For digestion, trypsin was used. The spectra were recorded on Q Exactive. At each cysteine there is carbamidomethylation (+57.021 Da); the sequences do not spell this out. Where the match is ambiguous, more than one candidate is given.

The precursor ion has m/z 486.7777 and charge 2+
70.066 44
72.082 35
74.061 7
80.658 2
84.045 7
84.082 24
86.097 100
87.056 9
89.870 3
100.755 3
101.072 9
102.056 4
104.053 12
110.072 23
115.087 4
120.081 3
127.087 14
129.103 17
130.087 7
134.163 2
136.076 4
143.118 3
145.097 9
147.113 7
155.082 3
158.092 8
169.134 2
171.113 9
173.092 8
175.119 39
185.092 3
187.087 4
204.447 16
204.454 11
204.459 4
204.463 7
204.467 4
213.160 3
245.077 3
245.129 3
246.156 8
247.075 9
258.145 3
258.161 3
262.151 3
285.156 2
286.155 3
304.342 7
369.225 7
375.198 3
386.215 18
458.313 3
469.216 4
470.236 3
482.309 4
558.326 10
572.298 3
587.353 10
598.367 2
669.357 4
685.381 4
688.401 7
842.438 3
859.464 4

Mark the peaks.
- 175.119: y1
- 246.156: y2
- 375.198: y3
- 587.353: y5
- 688.401: y6
- 859.464: y8
- 171.113: b2
- 285.156: b3
- 158.092: y1-NH3
- 842.438: y8-NH3
- 143.118: a2
- 72.082: imm. V
- 74.061: imm. T
- 84.045: imm. E-H2O
- 86.097: imm. L/I
- 87.056: imm. N
- 102.056: imm. E

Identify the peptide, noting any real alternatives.
LGNTVLEAR
Reliability: 99%
Close rivals: none in contention

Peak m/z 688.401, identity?
m/z 688.401 is labelled y6, which refers to the last 6 residues (TVLEAR), charge 1+.

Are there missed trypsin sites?
None.

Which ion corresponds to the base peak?
That's imm. L/I at m/z 86.097, in other words the immonium ion of leucine or isoleucine.